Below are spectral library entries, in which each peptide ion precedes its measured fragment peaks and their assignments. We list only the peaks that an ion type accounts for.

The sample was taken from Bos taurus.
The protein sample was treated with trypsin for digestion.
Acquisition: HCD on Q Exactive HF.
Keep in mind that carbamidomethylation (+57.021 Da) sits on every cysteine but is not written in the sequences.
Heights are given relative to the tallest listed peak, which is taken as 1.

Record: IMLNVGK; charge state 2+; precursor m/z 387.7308
[
{147.113, 1.00} y1
{530.327, 0.76} y5
{217.137, 0.71} a2
{129.103, 0.62} y1-H2O
{661.365, 0.58} y6
{130.085, 0.34} y1-NH3
{417.243, 0.30} y4
{204.136, 0.29} y2
{303.201, 0.25} y3
{245.132, 0.20} b2
{187.108, 0.15} y2-NH3
]
Confidence in the match: 99%

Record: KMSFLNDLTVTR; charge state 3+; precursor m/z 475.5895
[
{175.119, 1.00} y1
{375.232, 0.56} y3
{360.200, 0.47} y9^3
{836.394, 0.46} b7
{120.081, 0.41} immonium F
{276.168, 0.33} y2
{494.243, 0.32} b4
{589.366, 0.22} y5
{259.143, 0.22} y2-NH3
{607.329, 0.16} b5
]
Confidence in the match: 99%

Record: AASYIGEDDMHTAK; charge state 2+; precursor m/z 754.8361
[
{1003.412, 1.00} y9
{1116.494, 0.42} y10
{230.113, 0.36} b3
{375.167, 0.25} b4-H2O
{223.108, 0.24} int(SY-CO)
{136.075, 0.23} immonium Y
{251.103, 0.22} int(SY)
{985.404, 0.19} y9-H2O
{212.103, 0.18} b3-H2O
{143.082, 0.17} b2
{147.111, 0.13} y1
{817.344, 0.13} y7
{456.256, 0.13} y4
{587.294, 0.11} y5
{129.101, 0.10} y1-H2O
{393.172, 0.09} b4
{558.750, 0.09} y10^2
{110.070, 0.08} immonium H
{1279.544, 0.08} y11
{702.321, 0.08} y6
{946.387, 0.07} y8
{319.196, 0.07} y3
{171.112, 0.07} int(IG)
{1366.614, 0.06} y12
{115.085, 0.06} a2
{218.151, 0.06} y2
]
Confidence in the match: 99%

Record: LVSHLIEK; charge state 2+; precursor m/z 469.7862
[
{147.113, 1.00} y1
{129.102, 0.69} y1-H2O
{185.164, 0.51} a2
{110.071, 0.45} immonium H
{130.086, 0.40} y1-NH3
{726.413, 0.37} y6
{213.161, 0.12} b2
{502.326, 0.09} y4
{825.479, 0.09} y7
]
Confidence in the match: 98%